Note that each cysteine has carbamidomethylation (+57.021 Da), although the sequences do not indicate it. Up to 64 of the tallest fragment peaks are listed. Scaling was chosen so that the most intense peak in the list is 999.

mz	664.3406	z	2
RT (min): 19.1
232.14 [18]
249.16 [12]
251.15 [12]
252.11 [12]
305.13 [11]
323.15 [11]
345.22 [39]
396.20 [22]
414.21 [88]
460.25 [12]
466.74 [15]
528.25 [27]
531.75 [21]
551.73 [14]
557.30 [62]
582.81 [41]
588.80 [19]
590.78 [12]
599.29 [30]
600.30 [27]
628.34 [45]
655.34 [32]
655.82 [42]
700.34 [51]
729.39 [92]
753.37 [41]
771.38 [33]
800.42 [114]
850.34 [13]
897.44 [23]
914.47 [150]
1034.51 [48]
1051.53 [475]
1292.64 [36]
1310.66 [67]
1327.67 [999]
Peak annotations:
* 232.14 = y2 +GR
* 345.22 = y3 +L
* 460.25 = y4 +D
* 557.30 = y5 +P
* 628.34 = y6 +A
* 729.39 = y7 +T
* 800.42 = y8 +A
* 914.47 = y9 +N
* 1051.53 = y10 +H
* 582.81 = y11++ +I
* 414.21 = b3 +YIH
* 528.25 = b4 +N
* 599.29 = b5 +A
* 700.34 = b6 +T
* 771.38 = b7 +A
* 897.44 = y9-NH3
* 1034.51 = y10-NH3
* 396.20 = b3-H2O
* 753.37 = b7-H2O
* 249.16 = a2
* 655.34 = precursor-H2O++
* 655.82 = precursor-NH3++
* 1327.67 = precursor
* 251.15 = IH internal
* 252.11 = HN internal
Suggested sequence: YIHNATAPDLGR (99%)
Modified residues: none | Chemical formula: C58H90N18O18 | Matched intensity: 91% | Bond coverage: 10 of 11 | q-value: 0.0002 | Specificity: one end was not made by the enzyme | Order not shown by the fragments: G11-R12

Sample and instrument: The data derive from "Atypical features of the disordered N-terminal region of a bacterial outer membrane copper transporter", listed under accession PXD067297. The sample derives from Caulobacter vibrioides NA1000. Recorded for this sample: strain: NA1000; medium: PYE. Cleavage enzyme: trypsin. The instrument was timsTOF Pro.